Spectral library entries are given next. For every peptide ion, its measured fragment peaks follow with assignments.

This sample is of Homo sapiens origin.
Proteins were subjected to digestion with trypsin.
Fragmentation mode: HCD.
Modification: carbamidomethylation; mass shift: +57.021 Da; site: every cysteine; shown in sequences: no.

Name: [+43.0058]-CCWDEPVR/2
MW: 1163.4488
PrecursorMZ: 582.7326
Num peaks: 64
102.055 14 Imm-E
110.071 7
112.087 6 Imm-R-NH3
115.087 8
116.017 7
120.081 17
129.102 64
130.065 9
130.086 27
132.091 6
133.043 77 Imm-C(cam)
136.076 29
139.051 6
147.113 36
151.058 6
159.022 24
159.091 18 Imm-W
165.952 6
166.813 9
169.134 9
171.252 6
173.093 7
173.690 6
175.119 57 y1
176.049 46 a1
178.065 14
182.056 7
187.108 10
201.122 8
204.044 34 b1
226.347 6
240.098 8
254.130 5
258.144 7
260.197 10
273.066 11
288.204 9
311.206 7
319.121 10
320.144 6
337.832 6
354.213 23 y3-NH3
355.953 5
364.076 8 b2
371.240 61 y3
375.327 5
408.816 6
420.211 5
427.076 6
442.115 7
442.943 5
444.584 11
478.998 7
482.271 9 y4-H2O
500.283 54 y4
505.132 7
615.310 68 y5
691.370 6
695.953 7
801.390 62 y6
906.431 29
961.420 100 y7
1005.386 5
1019.152 6
Confidence in the match: secure

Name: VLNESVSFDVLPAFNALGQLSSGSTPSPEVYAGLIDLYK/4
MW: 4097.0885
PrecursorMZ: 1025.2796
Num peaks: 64
299.171 13 NAL internal
310.176 18 y2
316.166 9 PAF internal
326.171 21 PEV internal
350.134 7 SFD internal
357.178 7 LNE internal
411.187 13 PSPE internal
412.185 10
423.260 12 y3
430.207 27 PAFN internal
449.203 8 VSFD internal
456.246 11 b4
501.246 33 PAFNA internal
510.252 11 PSPEV internal
525.268 10 b5-H2O
538.287 27 y4
543.282 15 b5
562.287 8
597.318 8
607.311 9
614.331 25 PAFNAL internal
624.335 23 b6-H2O
625.328 16
642.348 17 b6
651.370 21 y5
673.320 8 PSPEVY internal
690.874 40 y12++
729.378 8 b7
730.376 10
764.465 10
782.387 8
782.916 29 y14++
799.410 24
821.477 66 y7
833.441 9 y15++
852.435 10
859.431 9
892.517 46 y8
895.471 8
912.494 26
958.488 8
973.458 10 b9-H2O
974.465 12 b9-H2O 13C
975.481 8
991.473 39 b9
999.522 11
1055.575 74 y9
1062.530 15
1072.534 18 b10-H2O
1074.519 9
1086.552 8
1090.543 33 b10
1142.576 8
1143.579 8
1154.646 27 y10
1185.612 15 b11-H2O
1186.614 16 b11-H2O 13C
1203.624 29 b11
1283.686 10 y11
1295.641 7
1313.651 11
1380.742 60 y12
1467.778 13 y13
1564.828 100 y14
Confidence in the match: secure